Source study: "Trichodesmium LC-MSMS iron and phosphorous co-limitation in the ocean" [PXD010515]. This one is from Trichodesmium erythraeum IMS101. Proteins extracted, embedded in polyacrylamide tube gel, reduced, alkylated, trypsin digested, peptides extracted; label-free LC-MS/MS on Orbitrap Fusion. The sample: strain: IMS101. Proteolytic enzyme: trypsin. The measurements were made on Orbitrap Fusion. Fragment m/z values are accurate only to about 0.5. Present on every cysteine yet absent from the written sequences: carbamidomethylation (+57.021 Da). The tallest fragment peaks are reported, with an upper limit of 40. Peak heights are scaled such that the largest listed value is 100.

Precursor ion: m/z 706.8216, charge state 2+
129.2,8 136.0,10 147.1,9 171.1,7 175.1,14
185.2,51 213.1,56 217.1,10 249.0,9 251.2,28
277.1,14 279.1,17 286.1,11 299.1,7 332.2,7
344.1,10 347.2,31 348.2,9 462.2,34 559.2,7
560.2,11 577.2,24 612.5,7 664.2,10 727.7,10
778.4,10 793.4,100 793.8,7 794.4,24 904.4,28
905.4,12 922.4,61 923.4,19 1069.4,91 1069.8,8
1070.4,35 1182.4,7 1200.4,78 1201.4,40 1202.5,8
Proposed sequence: VLMFESEDDATR, 99%
Modifications: none
Elemental formula: C59H93N15O23S
Error: -0.2 ppm
Intensity explained: 72%
Cleavages seen: 8 of 11
Order taken from the database: V1-L2, S6-E7, A10-T11
Assignments:
y1: 175.1
a2: 185.2
b2: 213.1
b3: 344.1
y3: 347.2
y4: 462.2
y5-H2O: 559.2
y5-NH3: 560.2
y5: 577.2
y7: 793.4
y8-H2O: 904.4
y8-H2O+i: 905.4
y8: 922.4
y8+i: 923.4
y9: 1069.4
y10-H2O: 1182.4
y10: 1200.4
y10+i: 1201.4